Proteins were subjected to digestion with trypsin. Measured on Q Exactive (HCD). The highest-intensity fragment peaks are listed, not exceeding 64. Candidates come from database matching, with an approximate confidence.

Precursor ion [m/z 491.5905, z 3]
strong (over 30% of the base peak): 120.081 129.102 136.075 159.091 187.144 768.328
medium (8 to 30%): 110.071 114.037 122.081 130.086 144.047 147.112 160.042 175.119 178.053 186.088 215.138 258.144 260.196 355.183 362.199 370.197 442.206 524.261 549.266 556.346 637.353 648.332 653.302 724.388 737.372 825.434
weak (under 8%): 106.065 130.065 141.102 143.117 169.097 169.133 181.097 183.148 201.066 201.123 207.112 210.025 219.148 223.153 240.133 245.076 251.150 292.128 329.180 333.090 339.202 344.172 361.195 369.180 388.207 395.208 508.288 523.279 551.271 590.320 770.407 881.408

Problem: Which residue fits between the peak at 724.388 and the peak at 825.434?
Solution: Difference 101.046, in line with threonine (T) (residue mass 101.048).

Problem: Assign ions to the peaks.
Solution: y1+ = 147.112; y2+ = 260.196; y5+ = 637.353; y6+ = 724.388; y7+ = 825.434; b2+ = 258.144; b5+ = 549.266; b6+ = 648.332; y1-H2O+ = 129.102; y1-NH3+ = 130.086; b2-H2O+ = 240.133; YGA internal = 292.128; GAVT internal = 329.180; F immonium = 120.081; Y immonium = 136.075

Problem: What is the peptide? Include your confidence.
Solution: KEYGAVTSFTELK, near certain, 99%
Probably co-isolated: TLDEYWR [z=2] - y1+ = 175.119; b2+ = 215.138; y2+ = 361.195; y3+ = 524.261; y4+ = 653.302; y5+ = 768.328; y6+ = 881.408